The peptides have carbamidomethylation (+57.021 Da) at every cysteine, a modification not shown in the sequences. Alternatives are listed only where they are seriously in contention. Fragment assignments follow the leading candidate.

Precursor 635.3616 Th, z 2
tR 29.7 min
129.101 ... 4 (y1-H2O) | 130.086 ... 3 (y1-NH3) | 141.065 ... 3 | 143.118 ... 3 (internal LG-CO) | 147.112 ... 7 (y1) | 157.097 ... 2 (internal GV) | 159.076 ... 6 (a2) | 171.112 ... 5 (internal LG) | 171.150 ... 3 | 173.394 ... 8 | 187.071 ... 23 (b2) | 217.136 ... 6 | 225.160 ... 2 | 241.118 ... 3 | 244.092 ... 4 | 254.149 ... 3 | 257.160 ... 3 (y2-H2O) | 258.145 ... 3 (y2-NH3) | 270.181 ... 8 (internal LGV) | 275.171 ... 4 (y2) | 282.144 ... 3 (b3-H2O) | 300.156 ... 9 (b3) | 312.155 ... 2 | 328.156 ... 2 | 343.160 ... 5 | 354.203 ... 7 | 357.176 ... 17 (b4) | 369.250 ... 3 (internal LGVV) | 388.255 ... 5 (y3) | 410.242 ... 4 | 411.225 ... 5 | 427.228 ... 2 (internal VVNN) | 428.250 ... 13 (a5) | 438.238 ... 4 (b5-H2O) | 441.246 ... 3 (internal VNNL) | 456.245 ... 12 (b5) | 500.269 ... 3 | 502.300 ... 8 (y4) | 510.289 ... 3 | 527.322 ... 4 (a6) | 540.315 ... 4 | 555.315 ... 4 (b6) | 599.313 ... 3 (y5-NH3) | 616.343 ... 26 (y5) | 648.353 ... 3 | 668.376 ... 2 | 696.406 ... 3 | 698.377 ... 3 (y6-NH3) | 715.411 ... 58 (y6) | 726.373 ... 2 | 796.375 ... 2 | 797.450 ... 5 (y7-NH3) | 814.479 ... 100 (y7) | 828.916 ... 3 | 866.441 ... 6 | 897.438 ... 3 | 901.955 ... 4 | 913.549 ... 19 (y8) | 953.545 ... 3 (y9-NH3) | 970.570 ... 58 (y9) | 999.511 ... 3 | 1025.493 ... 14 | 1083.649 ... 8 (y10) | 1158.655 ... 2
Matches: {"GELGVVVNNLQK": 0.99}
PTMs: none; Molecular formula: C55H96N16O18; Theoretical neutral mass: 1268.7089 Da; Mass error: -0.2 ppm; Share of listed intensity explained: 79%; Protein: Hydrolase (FEAC_13250, A0A0D8FVL9); Protein positions: 180-191

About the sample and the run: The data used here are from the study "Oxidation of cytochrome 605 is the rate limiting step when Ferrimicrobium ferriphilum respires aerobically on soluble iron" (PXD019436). Taxonomy: Ferrimicrobium acidiphilum DSM 19497. Conditions of this sample: run type: fraction series; strain: DSM 19497; material: cells; fraction: basic reverse phase fraction 08. Digest: trypsin. MS2 spectra: HCD, acquired on Orbitrap Fusion.